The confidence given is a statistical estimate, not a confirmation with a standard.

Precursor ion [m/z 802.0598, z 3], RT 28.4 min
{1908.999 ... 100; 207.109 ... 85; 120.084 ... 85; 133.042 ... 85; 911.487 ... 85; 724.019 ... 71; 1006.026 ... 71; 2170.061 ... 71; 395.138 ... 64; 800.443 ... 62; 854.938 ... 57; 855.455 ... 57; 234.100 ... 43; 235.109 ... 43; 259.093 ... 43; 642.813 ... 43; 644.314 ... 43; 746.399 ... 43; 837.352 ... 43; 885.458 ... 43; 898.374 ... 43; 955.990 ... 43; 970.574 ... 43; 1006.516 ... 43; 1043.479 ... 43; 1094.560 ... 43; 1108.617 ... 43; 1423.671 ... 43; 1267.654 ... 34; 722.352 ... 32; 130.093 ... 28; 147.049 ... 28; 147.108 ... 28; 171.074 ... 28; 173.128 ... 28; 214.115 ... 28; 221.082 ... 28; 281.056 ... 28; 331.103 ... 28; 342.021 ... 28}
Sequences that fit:
1. SFC(cam)TSINEVVC(cam)HGIPDQTVLK, fairly high
Elemental formula: C103H166N28O34S2
Monoisotopic mass: 2403.1563 Da
Error: +0.5 ppm
Matched intensity: 42%
Cleavages seen: 8 of 20
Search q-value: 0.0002
Measured neutral mass: 2403.158 Da
Fragment annotation: 120.08 immonium F | 133.04 immonium C(cam) | 207.11 a2 | 235.11 b2 | 395.14 b3 | 800.44 y7 | 854.94 y15(2+) | 911.49 y16(2+) | 970.57 y9 | 1267.65 y11 | 1909.00 y17 | 2170.06 y19

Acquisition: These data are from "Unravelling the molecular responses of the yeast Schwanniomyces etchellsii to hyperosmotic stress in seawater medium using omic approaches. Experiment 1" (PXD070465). Recorded for this sample: organism: Schwanniomyces etchellsii; strain: CECT 11406; material: yeast cells. The proteins had been digested by trypsin. Mass spectrometer used: TripleTOF 6600+.